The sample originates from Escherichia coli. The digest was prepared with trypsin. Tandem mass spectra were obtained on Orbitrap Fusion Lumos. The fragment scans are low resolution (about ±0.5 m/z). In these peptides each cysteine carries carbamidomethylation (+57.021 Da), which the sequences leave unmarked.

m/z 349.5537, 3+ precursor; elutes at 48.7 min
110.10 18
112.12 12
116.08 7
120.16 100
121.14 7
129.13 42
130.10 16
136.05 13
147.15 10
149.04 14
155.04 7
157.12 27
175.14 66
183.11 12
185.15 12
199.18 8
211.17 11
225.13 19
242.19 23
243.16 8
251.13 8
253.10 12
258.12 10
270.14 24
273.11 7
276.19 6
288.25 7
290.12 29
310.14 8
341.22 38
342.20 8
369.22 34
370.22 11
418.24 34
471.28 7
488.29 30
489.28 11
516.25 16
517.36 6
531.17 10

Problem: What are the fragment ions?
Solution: 175.14 (y1), 290.12 (y2), 418.24 (y3), 270.14 (b2), 369.22 (b3), 185.15 (b3++), 516.25 (b4), 157.12 (y1-H2O), 273.11 (y2-NH3), 129.13 (a1), 242.19 (a2), 341.22 (a3), 253.10 (b2-NH3 or b6+++), 120.16 (imm(F)), 370.22 (b3 iso1), 517.36 (b4 iso1)

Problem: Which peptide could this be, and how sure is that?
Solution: RLVFLKDR (0.99)

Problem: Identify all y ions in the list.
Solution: y1, y2 and y3.

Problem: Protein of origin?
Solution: Outer membrane protein assembly factor BamD (bamD, P0AC04), residues 166 to 173.

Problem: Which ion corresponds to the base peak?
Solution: Peak m/z 120.16 -> imm(F): the immonium ion of phenylalanine.

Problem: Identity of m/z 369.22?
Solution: You are looking at b3 at m/z 369.22, which corresponds to the first 3 residues (RLV), charge 1+.